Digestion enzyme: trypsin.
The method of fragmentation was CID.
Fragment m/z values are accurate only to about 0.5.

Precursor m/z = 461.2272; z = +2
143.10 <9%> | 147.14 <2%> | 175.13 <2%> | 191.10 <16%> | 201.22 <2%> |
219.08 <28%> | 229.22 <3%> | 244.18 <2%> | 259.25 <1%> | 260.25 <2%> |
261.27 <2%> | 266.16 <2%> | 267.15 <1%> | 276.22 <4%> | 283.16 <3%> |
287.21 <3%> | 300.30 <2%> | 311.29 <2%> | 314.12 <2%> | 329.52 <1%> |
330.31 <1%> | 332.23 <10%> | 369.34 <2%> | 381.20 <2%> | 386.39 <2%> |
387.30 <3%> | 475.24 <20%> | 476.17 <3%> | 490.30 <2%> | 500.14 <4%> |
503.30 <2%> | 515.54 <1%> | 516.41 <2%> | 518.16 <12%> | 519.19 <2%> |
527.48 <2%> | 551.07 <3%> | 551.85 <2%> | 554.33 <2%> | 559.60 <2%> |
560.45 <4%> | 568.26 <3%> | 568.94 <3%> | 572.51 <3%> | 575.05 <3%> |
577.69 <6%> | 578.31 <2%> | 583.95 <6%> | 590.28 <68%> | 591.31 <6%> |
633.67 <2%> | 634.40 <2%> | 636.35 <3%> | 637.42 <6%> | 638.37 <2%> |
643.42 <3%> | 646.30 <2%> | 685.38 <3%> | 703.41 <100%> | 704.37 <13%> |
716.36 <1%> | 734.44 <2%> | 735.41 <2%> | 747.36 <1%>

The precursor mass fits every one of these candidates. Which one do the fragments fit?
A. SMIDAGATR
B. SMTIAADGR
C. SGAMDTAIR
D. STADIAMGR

A, namely SMIDAGATR. Per candidate, the matched b and y ions number 11 for A, 5 for B, 4 for C and 4 for D.

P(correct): 95%
Assigned peaks: y1 (175.13), y2 (276.22), y5 (475.24), y6 (590.28), y7 (703.41), b2 (219.08), b3 (332.23), b5 (518.16), b7 (646.30), y7-H2O (685.38), b5-H2O (500.14), a2 (191.10), y5 M+1 (476.17), b5 M+1 (519.19), y6 M+1 (591.31), y7 M+1 (704.37)